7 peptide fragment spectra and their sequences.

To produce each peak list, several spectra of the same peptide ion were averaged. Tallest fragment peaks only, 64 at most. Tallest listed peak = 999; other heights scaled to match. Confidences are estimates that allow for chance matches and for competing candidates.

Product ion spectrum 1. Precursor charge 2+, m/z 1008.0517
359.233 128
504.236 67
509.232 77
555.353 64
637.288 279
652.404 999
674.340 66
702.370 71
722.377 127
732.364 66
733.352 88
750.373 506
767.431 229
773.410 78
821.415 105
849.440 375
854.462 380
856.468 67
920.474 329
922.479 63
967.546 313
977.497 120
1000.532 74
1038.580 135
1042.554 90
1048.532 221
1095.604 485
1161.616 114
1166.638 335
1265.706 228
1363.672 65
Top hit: FVFDQIVAGALSDPPVALR (confidence 0.99)
PTMs: none
Molecular formula: C94H147N23O26
Protein's organism: Zea mays
Interpreted peaks:
y3: 359.233
int FDQI: 504.236
b4: 509.232
y5: 555.353
b5: 637.288
y6: 652.404
a6: 722.377
b6-H2O: 732.364
b6-NH3: 733.352
b6: 750.373
y7: 767.431
b7: 849.440
y8: 854.462
b8: 920.474
y9: 967.546
b9: 977.497
y10: 1038.580
b10: 1048.532
y11: 1095.604
b11: 1161.616
y12: 1166.638
y13: 1265.706
b13: 1363.672

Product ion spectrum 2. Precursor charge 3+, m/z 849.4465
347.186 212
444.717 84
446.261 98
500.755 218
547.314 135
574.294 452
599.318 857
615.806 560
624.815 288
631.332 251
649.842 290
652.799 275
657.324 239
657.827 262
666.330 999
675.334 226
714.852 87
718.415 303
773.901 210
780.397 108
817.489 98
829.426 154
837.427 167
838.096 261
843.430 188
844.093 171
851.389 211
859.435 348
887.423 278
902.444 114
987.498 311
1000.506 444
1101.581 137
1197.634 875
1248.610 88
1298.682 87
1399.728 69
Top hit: EGHHVLDVIFTTPIQDLGQVAEK (confidence 0.90)
PTMs: none
Molecular formula: C114H180N30O36
Interpreted peaks:
y3: 347.186
y4: 446.261
b9^2: 500.755
b10^2: 574.294
y11^2: 599.318
b11-H2O^2: 615.806
b11^2: 624.815
y6: 631.332
y12^2: 649.842
b12-H2O^2: 666.330
b12^2: 675.334
b13-H2O^2: 714.852
y14^2: 773.901
b14^2: 780.397
p-H2O^3: 843.430
y8: 859.435
b8: 887.423
y9: 987.498
b9: 1000.506
y11: 1197.634
b11: 1248.610
y12: 1298.682
y13: 1399.728

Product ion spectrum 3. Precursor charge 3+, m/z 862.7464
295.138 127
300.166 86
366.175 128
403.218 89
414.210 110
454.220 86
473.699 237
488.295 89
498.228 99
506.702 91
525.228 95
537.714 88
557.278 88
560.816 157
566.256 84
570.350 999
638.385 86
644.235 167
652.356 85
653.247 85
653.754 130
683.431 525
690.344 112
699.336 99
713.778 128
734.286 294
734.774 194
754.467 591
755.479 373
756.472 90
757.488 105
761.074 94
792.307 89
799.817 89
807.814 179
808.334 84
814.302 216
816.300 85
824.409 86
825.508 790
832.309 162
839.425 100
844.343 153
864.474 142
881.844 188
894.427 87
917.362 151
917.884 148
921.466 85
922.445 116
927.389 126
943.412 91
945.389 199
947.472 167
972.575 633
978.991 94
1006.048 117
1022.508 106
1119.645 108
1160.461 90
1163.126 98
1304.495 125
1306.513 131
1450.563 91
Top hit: EGVDQDSTLEDDYFFAALPVVQK (confidence 0.90)
PTMs: none
Molecular formula: C116H172N26O41
Interpreted peaks:
int FF: 295.138
int FFA: 366.175
y5: 570.350
b6: 644.235
y6: 683.431
y12-H2O^2: 690.344
y12^2: 699.336
y7: 754.467
y7 13C: 755.479
y7 13C2: 756.472
b8-H2O: 814.302
y8: 825.508
b8: 832.309
b9-H2O: 927.389
b9: 945.389
y9: 972.575
y10: 1119.645
b12: 1304.495
b13-NH3: 1450.563

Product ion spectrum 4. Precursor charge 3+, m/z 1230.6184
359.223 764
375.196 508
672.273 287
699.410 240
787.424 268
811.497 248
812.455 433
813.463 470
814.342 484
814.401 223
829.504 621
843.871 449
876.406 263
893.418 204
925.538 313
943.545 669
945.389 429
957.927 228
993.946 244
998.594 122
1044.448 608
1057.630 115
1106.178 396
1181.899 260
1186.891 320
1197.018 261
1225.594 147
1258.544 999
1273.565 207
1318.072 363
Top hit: EGNLEEAAMVDVWIEVEANQYTAALNPILFQVL (confidence 0.90)
PTMs: none
Molecular formula: C167H257N39O53S
Protein's organism: Zea mays
Interpreted peaks:
y3: 359.223
int FQV: 375.196
b6: 672.273
b8: 814.342
y7: 829.504
y8: 943.545
b9: 945.389
b10: 1044.448
b12: 1258.544

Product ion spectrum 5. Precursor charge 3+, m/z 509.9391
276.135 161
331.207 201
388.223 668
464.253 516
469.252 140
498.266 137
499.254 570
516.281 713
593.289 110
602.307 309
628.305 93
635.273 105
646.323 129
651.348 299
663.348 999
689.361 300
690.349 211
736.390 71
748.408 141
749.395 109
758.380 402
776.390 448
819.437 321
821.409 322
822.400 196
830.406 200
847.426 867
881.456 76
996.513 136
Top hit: EPVRPQSAFQGVGR (confidence 0.90)
PTMs: none
Molecular formula: C66H106N22O20
Interpreted peaks:
int FQ: 276.135
y3: 331.207
y4: 388.223
b4-H2O: 464.253
int RPQS: 469.252
y5-NH3: 499.254
y5: 516.281
y6-NH3: 646.323
y12^2: 651.348
y6: 663.348
b6-H2O: 689.361
b6-NH3: 690.349
b7-H2O: 776.390
y8: 821.409
y8 13C: 822.400
b8-H2O: 847.426

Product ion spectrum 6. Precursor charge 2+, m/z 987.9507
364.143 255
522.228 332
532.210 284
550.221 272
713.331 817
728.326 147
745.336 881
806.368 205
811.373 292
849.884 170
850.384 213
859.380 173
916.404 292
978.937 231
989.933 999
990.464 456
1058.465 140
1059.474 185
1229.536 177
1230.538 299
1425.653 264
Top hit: FESWPVGNAAGNPGTEEGR (confidence 0.90)
PTMs: none
Molecular formula: C85H123N25O30
Interpreted peaks:
b3: 364.143
a4: 522.228
b4-H2O: 532.210
b4: 550.221
y15^2: 713.331
b6-H2O: 728.326
y7: 745.336
y16^2: 806.368
y17^2: 849.884
y17^2 13C: 850.384
y8: 859.380
y9: 916.404
p-H2O^2: 978.937
y11: 1058.465
b10: 1059.474
y13: 1229.536
b12: 1230.538
y15: 1425.653

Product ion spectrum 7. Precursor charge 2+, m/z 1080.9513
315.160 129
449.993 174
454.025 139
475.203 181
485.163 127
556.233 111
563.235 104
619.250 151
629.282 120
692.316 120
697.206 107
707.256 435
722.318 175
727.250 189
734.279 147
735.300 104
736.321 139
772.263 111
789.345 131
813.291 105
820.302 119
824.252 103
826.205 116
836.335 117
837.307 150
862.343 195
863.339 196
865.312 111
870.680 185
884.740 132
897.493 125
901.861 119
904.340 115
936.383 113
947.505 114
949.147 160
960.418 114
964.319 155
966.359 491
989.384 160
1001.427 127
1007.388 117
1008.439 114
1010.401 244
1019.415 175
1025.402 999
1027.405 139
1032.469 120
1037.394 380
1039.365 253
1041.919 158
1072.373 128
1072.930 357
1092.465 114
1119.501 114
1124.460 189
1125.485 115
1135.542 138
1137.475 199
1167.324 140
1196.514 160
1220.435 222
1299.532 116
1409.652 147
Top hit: FSDGGDQGTTAVYQDGSNAGDV (confidence 0.90)
PTMs: none
Molecular formula: C88H129N25O39
Interpreted peaks:
y5: 475.203
y7: 619.250
b7: 707.256
y8: 734.279
a9: 837.307
y9: 862.343
y9 13C: 863.339
b9: 865.312
b10: 966.359
y10-H2O: 1007.388
y10: 1025.402
b11: 1037.394
y11: 1124.460
b13: 1299.532

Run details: The sample was taken from Zea mays. These are CID spectra.